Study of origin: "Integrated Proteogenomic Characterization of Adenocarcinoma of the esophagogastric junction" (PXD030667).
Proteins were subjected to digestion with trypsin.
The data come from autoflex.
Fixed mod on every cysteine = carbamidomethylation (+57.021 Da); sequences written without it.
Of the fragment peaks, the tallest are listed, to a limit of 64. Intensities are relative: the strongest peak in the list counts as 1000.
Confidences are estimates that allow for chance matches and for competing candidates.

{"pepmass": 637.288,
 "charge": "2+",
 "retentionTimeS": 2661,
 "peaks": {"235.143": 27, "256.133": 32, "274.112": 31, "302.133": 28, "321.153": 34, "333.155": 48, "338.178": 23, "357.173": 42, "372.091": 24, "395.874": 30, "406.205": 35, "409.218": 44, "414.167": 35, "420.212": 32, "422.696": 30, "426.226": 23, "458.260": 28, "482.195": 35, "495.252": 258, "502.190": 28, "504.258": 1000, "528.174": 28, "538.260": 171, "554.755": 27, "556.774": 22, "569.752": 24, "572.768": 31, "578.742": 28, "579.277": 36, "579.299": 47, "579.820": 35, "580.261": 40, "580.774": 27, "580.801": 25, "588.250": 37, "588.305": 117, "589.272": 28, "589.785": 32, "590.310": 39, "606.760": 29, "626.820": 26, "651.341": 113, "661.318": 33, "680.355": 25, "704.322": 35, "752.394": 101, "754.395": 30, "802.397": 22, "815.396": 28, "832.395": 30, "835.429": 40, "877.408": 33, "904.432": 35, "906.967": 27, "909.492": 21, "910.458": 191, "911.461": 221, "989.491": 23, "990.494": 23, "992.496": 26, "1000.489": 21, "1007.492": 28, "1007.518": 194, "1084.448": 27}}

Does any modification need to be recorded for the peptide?
Yes, the peptide has phosphorylation on S1.

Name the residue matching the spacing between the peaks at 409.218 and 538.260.
Between the peaks lies a gap of 129.042, matching glutamate (E), for which the residue mass is 129.043.

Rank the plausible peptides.
S[Phospho]VPGTTLESFR
Confidence: 99%
Runners-up: none found

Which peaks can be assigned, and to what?
y9^2+ (504.258), y9-18^2+ (495.252), y8 13C (911.461), y9 (1007.518), y8 (910.458), y4 (538.260), prec-98^2+ (588.305), y5 (651.341), y6 (752.394), y3 (409.218), internal-PGTT (357.173), y7-18 (835.429), y9-17 (990.494), y9-18 (989.491)

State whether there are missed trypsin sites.
Count: 0.

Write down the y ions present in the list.
y3, y4, y5, y6, y8 and y9.

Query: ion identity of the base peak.
Identity of m/z 504.258: y9^2+ - the last 9 residues (PGTTLESFR), charge 2+.